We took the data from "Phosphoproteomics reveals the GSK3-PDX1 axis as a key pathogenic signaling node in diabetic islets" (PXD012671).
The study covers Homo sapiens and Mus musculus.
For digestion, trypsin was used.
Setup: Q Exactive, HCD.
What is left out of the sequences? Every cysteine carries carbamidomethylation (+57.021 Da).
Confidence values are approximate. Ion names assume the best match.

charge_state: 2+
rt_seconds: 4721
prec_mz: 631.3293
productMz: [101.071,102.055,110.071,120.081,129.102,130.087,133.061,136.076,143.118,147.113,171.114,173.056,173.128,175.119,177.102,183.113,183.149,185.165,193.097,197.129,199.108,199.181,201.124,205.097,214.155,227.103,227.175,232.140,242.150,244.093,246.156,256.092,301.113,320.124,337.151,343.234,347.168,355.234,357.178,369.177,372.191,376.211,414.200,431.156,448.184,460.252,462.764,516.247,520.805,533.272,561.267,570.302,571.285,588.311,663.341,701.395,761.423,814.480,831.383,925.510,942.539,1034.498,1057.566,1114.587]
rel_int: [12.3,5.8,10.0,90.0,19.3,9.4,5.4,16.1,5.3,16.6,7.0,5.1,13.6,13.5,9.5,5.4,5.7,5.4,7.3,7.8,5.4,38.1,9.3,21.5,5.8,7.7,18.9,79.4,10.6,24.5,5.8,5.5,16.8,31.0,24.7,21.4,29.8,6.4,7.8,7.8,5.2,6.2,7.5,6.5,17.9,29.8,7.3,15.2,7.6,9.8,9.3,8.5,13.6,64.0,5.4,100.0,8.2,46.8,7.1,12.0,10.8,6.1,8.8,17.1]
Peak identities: 175.119 = y1, 232.140 = y2, 347.168 = y3, 460.252 = y4, 588.311 = y5, 701.395 = y6, 814.480 = y7, 942.539 = y8, 1057.566 = y9, 1114.587 = y10, 205.097 = b2, 320.124 = b3, 448.184 = b4, 561.267 = b5, 570.302 = y5-H2O, 571.285 = y5-NH3, 925.510 = y8-NH3, 462.764 = y8-H2O(2+), 431.156 = b4-NH3, 177.102 = a2, 533.272 = a5, 173.056 = int(GD), 199.181 = int(LL-CO), 214.155 = int(QL-CO), 227.175 = int(LL), 242.150 = int(QL), 244.093 = int(DQ), 301.113 = int(GDQ), 355.234 = int(QLL), 357.178 = int(DQL), 414.200 = int(GDQL), 101.071 = immonium Q, 120.081 = immonium F
Leading candidate: FGDQLLQIDGR, confident
Modifications: none
Error: -1.7 ppm
Matched intensity: 73%
Source protein: Syntenin-2 (SDCBP2, Q9H190)
Organism: Homo sapiens
Measured neutral mass: 1260.644 Da
Residues whose order the peaks leave open: none